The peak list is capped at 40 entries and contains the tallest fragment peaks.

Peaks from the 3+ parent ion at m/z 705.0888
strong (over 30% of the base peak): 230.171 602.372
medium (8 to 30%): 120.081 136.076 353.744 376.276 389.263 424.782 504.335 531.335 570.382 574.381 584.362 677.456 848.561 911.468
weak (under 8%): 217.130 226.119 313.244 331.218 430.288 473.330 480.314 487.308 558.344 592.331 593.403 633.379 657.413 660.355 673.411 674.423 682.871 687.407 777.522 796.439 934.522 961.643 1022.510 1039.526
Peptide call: [TMT6plex]-HLLLAALIQDYEQK[TMT6plex]
Certainty: 99%
Calculated monoisotopic mass: 2112.2349 Da
Cleavages seen: 12 of 13
Organism: Rattus norvegicus
Observed mass: 2112.245 Da
Order not shown by the fragments: H1-L2
Fragment ions: y1+ (376.276) | y2+ (504.335) | y3+ (633.379) | y4+ (796.439) | y5+ (911.468) | y6+ (1039.526) | b2+ (480.314) | b3+ (593.403) | b4++ (353.744) | b5+ (777.522) | b5++ (389.263) | b6+ (848.561) | b6++ (424.782) | b7+ (961.643) | y2-NH3+ (487.308) | y6-NH3+ (1022.510) | y9-NH3++ (660.355) | immonium Y (136.076) | cleaved tag (230.171)

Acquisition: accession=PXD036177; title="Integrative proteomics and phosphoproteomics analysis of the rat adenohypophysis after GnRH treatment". The sample was sourced from Rattus norvegicus. Sample conditions: material: adenohypophysis; multiplexed conditions: negative control and GnRH (gonadorelin) treated. Cleavage enzyme: trypsin. Data were collected with HCD fragmentation on Q Exactive HF.